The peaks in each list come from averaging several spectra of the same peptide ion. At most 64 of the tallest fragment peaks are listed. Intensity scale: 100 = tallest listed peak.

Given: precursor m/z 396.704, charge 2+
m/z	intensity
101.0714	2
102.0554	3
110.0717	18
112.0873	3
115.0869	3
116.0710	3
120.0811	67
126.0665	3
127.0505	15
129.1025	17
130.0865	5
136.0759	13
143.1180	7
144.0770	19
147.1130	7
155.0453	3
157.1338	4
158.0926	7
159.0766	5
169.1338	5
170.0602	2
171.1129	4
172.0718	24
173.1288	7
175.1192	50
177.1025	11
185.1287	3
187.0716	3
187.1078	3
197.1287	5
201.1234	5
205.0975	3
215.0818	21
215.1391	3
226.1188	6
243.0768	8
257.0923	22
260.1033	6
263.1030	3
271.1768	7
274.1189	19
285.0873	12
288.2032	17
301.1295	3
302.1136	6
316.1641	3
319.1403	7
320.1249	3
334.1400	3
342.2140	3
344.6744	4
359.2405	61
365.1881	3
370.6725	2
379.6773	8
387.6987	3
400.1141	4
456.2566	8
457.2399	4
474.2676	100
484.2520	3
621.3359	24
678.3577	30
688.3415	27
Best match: NGFDAIR
Probability: 0.50
Other candidates: NGFDALR (confidence 0.50)
Leucine and isoleucine cannot be told apart here.
Fragment matches (first sequence): 112.09: imm(R-NH3), 120.08: imm(F), 144.08: a2, 155.05: b2-NH3, 157.13: int(AI-CO), 158.09: y1-NH3, 159.08: int(DA-CO), 172.07: b2, 175.12: y1, 177.10: int(GF-CO), 185.13: int(AI), 187.07: int(DA), 205.10: int(GF), 263.10: int(FD), 271.18: y2-NH3, 288.20: y2, 301.13: b3-H2O, 302.11: b3-NH3, 319.14: b3, 320.12: int(GFD), 334.14: int(FDA), 342.21: y3-NH3, 359.24: y3, 387.70: parent-H2O++, 456.26: y4-H2O, 457.24: y4-NH3, 474.27: y4, 621.34: y5, 678.36: y6

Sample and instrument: The sample analysed here came from Escherichia coli. Fragmented using HCD.